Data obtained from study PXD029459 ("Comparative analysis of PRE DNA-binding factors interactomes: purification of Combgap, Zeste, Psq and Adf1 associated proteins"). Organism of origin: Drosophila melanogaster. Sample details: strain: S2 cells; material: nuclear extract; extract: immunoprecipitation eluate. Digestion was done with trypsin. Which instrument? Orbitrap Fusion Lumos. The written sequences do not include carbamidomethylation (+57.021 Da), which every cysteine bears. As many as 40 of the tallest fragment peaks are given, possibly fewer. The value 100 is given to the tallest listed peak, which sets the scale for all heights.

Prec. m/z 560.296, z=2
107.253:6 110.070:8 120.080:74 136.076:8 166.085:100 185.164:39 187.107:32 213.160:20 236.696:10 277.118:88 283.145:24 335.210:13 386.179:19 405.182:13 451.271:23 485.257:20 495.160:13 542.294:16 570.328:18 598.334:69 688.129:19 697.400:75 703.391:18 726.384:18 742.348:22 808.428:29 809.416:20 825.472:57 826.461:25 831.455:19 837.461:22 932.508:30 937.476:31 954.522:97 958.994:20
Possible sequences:
- LVTHFVQEF: 99%
Theoretical neutral mass: 1118.5760 Da
Matched intensity: 65%
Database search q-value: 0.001
Protein match: Heat shock 70 kDa protein cognate 4 (Hsc70-4, P11147)
Protein positions: 237-245
Organism: Drosophila melanogaster
Cleavage: one end was not made by the enzyme
Stretches of unproven order: L1-V2, T3-H4
Annotation: 110.07 [imm H], 120.08 [imm F], 166.09 [y1+], 185.16 [a2+], 213.16 [b2+], 277.12 [y2-H2O+], 405.18 [y3-H2O+], 451.27 [b4+], 598.33 [b5+], 697.40 [b6+], 808.43 [b7-NH3+], 825.47 [b7+], 937.48 [b8-NH3+], 954.52 [b8+]